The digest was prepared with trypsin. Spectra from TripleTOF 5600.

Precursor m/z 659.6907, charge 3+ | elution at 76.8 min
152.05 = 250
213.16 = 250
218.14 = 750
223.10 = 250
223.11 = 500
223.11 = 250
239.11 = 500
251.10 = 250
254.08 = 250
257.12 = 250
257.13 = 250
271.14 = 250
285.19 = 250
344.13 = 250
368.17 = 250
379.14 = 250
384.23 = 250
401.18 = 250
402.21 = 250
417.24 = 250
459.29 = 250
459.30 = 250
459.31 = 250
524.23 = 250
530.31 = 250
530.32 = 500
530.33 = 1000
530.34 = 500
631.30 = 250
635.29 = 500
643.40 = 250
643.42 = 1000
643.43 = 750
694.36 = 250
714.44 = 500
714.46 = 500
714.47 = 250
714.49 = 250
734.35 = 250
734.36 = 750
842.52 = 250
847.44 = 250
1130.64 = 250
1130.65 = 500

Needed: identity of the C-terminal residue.
Lysine (K)

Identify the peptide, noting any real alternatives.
{"SYQQQVLSNSQALAGALAK": 0.99}

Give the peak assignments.
a2+ at 223.11; b2+ at 251.10; int(QALA) at 384.23; int(NSQA) at 401.18; y5+ at 459.30; y6+ at 530.33; b5+ at 635.29; y7+ at 643.42; y8+ at 714.46; b6+ at 734.35; y9+ at 842.52; b7+ at 847.44; y12+ at 1130.64

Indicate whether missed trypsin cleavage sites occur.
Missed sites: 0.

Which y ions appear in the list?
y5, y6, y7, y8, y9 and y12.